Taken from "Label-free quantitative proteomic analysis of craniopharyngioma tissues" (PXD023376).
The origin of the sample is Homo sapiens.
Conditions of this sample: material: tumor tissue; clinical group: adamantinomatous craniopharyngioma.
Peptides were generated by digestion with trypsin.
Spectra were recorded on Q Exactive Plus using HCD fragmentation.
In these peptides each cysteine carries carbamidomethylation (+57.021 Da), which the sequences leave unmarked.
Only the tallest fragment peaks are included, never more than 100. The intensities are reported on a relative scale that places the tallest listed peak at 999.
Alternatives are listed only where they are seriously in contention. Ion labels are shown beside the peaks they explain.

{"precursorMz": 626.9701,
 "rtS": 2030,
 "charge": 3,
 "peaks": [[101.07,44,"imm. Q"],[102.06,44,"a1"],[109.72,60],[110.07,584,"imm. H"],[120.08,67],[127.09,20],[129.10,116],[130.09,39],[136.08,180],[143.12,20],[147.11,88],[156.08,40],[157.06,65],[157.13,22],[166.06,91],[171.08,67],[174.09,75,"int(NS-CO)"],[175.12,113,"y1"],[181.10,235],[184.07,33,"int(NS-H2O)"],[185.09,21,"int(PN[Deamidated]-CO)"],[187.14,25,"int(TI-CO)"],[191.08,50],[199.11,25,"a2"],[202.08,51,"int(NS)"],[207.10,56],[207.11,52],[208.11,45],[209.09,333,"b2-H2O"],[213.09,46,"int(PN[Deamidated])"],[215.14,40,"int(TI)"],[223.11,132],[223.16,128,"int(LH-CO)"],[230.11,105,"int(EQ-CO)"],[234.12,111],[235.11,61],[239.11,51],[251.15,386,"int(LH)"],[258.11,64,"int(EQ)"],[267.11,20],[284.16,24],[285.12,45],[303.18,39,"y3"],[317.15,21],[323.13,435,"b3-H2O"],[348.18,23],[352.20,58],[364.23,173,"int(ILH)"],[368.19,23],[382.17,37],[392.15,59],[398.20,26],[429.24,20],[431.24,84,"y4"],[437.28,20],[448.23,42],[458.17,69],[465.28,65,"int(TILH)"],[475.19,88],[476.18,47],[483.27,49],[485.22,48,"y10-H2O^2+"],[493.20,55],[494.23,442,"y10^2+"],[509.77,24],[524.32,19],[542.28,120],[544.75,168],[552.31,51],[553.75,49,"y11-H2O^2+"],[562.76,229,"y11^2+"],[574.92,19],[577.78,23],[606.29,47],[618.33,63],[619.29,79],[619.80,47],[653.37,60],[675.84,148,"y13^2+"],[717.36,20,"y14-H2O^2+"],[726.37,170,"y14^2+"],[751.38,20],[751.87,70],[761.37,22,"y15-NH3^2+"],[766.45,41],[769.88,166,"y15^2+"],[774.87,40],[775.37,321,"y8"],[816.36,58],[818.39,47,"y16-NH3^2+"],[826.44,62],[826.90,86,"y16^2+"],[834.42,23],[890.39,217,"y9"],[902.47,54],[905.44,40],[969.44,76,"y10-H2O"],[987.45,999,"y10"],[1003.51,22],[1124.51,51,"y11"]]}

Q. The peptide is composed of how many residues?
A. 18 residues in total.

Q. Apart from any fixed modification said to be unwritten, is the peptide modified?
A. Yes, report deamidation on N10.

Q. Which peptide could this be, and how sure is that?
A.
#1 EPNSTILHPN[Deamidated]GGTEQGAR	99%